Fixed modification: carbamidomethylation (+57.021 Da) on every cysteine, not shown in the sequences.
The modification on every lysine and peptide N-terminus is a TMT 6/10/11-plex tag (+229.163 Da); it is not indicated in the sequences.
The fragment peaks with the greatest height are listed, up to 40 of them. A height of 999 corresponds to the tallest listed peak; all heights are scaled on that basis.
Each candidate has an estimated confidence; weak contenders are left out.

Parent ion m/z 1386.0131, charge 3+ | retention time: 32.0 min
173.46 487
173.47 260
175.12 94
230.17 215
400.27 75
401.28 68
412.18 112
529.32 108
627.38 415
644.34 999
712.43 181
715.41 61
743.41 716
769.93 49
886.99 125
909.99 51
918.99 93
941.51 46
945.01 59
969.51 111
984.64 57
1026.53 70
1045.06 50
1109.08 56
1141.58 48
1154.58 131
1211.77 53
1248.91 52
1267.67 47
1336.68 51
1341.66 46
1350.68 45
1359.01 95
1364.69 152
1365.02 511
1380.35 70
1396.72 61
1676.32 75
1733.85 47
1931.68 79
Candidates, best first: {"GLEDVPEGQIESNYDETVDSFDEM(ox)NLKPELLR": "90%"}
Mods: oxidation on M24
Chemical formula: C174[13C]8H285N41[15N]2O65S
Precursor error: -1.7 ppm
Bonds covered: 15 of 31
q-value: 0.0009
Taxon: Chaetomium thermophilum
Residues the ladder does not order: G1-L2, P6-E7, S12-D19, S20-M24, N25-L26, P28-E29
Fragment assignments:
175.12 → y1
401.28 → y3
627.38 → y5
984.64 → y6
1211.77 → y8
918.99 → y13^2+
400.27 → b2
529.32 → b3
644.34 → b4
743.41 → b5
969.51 → b7
1026.53 → b8
1154.58 → b9
1267.67 → b10
1396.72 → b11
886.99 → y13-CH4SO^2+
909.99 → y13-H2O^2+
715.41 → a5
941.51 → a7
1380.35 → parent-NH3^3+
412.18 → int PEGQ
230.17 → tag ion

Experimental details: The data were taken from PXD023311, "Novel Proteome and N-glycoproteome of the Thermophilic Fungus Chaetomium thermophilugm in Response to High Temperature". Derived from Thermochaetoides thermophila. Conditions of this sample: strain: CGMCC 3.17990; material: mycelium; medium: CCM medium; time: 3 days growth; temperature: 30, 50 and 55 °C mixed in one TMT set; fraction: 6. Proteins were proteolysed with trypsin. The spectra come from Q Exactive Plus, and fragmentation was by HCD.